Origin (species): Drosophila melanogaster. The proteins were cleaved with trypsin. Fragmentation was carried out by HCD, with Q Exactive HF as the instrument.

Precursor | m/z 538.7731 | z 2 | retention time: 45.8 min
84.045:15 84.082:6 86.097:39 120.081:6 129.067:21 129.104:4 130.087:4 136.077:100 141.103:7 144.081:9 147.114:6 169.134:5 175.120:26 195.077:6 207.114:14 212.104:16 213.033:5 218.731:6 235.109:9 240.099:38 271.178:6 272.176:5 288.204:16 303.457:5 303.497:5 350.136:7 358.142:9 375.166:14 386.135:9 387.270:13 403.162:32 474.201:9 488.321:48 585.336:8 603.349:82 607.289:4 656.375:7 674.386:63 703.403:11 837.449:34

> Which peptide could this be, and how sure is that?
(-17.03)-QQYADTVLR
Assignment confidence: high

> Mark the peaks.
a1 84.05
imm. L/I 86.10
imm. Y 136.08
y1 175.12
internal YA-CO 207.11
a2 212.10
internal YA 235.11
b2 240.10
y2-NH3 271.18
y2 288.20
internal YAD 350.14
a3 375.17
b3-NH3 386.14
y3 387.27
b3 403.16
b4 474.20
y4 488.32
y5-H2O 585.34
y5 603.35
y6-H2O 656.38
y6 674.39
y7 837.45

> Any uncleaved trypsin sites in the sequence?
No missed cleavages.

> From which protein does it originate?
Vinculin (Vinc, O46037), residues 586 to 594.

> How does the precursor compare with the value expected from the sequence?
The calculated m/z comes out at 538.7722, for an error of +1.7 ppm.